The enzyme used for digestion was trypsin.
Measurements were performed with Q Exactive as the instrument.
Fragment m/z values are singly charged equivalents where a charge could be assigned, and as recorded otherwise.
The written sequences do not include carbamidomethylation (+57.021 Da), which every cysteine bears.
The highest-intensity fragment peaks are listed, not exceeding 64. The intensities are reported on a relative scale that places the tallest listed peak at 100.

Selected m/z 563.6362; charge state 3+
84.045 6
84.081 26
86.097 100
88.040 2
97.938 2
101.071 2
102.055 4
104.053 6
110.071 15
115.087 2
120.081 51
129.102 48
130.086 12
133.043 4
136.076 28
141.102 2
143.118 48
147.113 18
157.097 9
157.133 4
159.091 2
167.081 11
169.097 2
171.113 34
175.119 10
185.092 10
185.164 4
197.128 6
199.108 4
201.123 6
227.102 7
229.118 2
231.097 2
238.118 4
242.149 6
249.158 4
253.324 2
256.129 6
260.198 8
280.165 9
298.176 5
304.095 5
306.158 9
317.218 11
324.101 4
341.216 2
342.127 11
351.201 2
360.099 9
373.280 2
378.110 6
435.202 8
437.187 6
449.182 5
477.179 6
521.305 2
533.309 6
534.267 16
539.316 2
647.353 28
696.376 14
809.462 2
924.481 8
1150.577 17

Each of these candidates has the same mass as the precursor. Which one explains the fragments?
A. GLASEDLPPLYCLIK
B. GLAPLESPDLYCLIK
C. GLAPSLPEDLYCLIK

Option C.

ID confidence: 99%
Peaks accounted for: 84.045 -> imm. E-H2O, 84.081 -> imm. K-NH3, 86.097 -> imm. L/I, 88.040 -> imm. D, 102.055 -> imm. E, 129.102 -> y1-H2O, 130.086 -> y1-NH3, 133.043 -> imm. C(cam), 136.076 -> imm. Y, 141.102 -> internal-AP-CO, 143.118 -> a2, 147.113 -> y1, 157.097 -> internal-PS-CO, 167.081 -> internal-PS-H2O, 169.097 -> internal-AP, 171.113 -> b2, 185.092 -> internal-PS, 199.108 -> internal-PE-CO, 201.123 -> internal-SL, 227.102 -> internal-PE, 229.118 -> internal-DL, 238.118 -> internal-APS-H2O, 242.149 -> b3, 256.129 -> internal-APS, 260.198 -> y2, 280.165 -> internal-PSL-H2O, 298.176 -> internal-PSL, 324.101 -> internal-YC, 342.127 -> internal-PED, 373.280 -> y3, 437.187 -> internal-LYC, 521.305 -> b6-H2O, 533.309 -> y4, 539.316 -> b6, 696.376 -> y5, 809.462 -> y6, 924.481 -> y7, 1150.577 -> y9